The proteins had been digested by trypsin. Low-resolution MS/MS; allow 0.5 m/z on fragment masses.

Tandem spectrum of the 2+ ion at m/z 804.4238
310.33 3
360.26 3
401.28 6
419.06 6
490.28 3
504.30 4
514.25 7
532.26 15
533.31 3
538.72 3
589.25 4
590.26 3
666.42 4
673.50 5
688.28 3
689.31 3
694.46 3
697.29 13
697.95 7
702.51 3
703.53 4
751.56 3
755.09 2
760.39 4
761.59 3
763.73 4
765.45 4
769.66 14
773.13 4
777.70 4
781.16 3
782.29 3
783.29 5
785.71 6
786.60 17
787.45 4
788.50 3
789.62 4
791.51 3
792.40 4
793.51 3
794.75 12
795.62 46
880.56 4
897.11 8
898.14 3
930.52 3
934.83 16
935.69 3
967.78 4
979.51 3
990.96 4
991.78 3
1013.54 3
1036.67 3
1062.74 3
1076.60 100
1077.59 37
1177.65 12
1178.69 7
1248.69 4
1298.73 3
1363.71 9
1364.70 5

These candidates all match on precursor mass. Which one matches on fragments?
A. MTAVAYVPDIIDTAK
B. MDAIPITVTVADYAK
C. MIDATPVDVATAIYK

Answer: C
Series b and y, matched ions: 1 for A, 4 for B and 16 for C.

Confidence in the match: 99%
Peak annotations: 360.26 [b3]; 490.28 [y9++]; 504.30 [a5]; 514.25 [b5-H2O]; 532.26 [b5]; 533.31 [b5 iso1]; 666.42 [y6]; 765.45 [y7]; 795.62 [precursor-H2O++]; 880.56 [y8]; 979.51 [y9]; 1013.54 [b10]; 1076.60 [y10]; 1077.59 [y10 iso1]; 1177.65 [y11]; 1178.69 [y11 iso1]; 1248.69 [y12]; 1298.73 [b13]; 1363.71 [y13]; 1364.70 [y13 iso1]